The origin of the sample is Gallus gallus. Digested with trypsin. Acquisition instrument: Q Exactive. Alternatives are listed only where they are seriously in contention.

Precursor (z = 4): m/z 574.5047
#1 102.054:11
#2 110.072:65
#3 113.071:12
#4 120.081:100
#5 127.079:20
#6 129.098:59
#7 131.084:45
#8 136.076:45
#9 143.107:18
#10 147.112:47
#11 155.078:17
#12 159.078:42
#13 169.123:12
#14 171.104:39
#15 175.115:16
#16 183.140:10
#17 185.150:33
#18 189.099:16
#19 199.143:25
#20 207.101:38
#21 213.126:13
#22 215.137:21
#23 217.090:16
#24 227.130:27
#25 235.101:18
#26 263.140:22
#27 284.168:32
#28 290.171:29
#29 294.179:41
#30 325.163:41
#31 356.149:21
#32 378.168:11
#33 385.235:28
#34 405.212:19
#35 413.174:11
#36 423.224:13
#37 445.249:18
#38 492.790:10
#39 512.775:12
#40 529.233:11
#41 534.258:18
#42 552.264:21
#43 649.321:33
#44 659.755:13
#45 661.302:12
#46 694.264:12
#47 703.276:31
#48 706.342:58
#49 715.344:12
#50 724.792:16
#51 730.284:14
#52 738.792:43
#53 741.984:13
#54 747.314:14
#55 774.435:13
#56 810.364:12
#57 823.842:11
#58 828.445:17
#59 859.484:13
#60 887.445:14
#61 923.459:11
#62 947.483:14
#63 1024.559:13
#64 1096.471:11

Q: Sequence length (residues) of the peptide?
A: It contains 20 residues.

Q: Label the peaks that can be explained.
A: y_1 +K (147.112), y_2 +F (294.179), y_3 +E (423.224), y_4 +E (552.264), y_5 +P (649.321), y_5 2+ (325.163), y_6 +G (706.342), y_9 +GAL (947.483), y_10 +C[Methylthio] (1096.471), y_19 3+ (741.984), b_2 +AS (159.078), b_12 2+ (703.276), b_13 2+ +A (738.792), b_15 2+ +LG (823.842), y_3-H2O (405.212), y_4-H2O (534.258), b_12-H2O 2+ (694.264), b_13-NH3 2+ (730.284), a_2 (131.084), immonium E (102.054), immonium H (110.072), immonium F (120.081)

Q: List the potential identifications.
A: ASFNHFDKDHC[Methylthio]GALGPEEFK 99%

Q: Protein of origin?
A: Alpha-actinin-4 (ACTN4, Q90734), residues 765 to 784.

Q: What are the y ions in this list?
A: y1, y2, y3, y4, y5, y6, y9, y10 and y19.